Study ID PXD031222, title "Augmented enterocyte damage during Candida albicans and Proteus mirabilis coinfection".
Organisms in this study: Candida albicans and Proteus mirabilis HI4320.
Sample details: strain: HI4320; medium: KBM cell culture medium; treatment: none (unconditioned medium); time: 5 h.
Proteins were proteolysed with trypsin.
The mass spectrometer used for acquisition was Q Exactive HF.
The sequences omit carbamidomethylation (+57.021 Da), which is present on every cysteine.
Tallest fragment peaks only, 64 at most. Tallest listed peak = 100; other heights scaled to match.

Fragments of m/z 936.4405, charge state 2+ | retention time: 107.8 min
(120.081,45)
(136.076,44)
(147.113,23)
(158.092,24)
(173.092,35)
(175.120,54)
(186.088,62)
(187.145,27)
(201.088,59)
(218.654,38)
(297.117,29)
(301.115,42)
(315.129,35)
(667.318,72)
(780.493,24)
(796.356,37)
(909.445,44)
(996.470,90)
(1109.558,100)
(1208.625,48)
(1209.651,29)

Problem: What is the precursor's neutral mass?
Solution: 1870.866 Da, the result of (m/z minus 1.00728) times 2.

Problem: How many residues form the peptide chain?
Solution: Length: 16 residues.

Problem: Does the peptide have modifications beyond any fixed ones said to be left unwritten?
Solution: No reportable modification.

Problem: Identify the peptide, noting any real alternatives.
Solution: {"AENADYVLSIENQYSR": "99%"}

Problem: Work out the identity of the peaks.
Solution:
Y immonium	136.076
y1-NH3	158.092
a2	173.092
y1	175.120
NA internal	186.088
b2	201.088
b3-H2O	297.117
NAD internal	301.115
b3	315.129
y5	667.318
y6	796.356
y7	909.445
y8	996.470
y9	1109.558
y10	1208.625

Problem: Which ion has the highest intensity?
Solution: The identity of the m/z 1109.558 peak is y9: the last 9 residues (LSIENQYSR), charge 1+.

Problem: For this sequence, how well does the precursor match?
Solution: Calculation gives m/z 936.4421, hence an error of -1.7 ppm.

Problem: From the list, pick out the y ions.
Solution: y1, y5, y6, y7, y8, y9 and y10.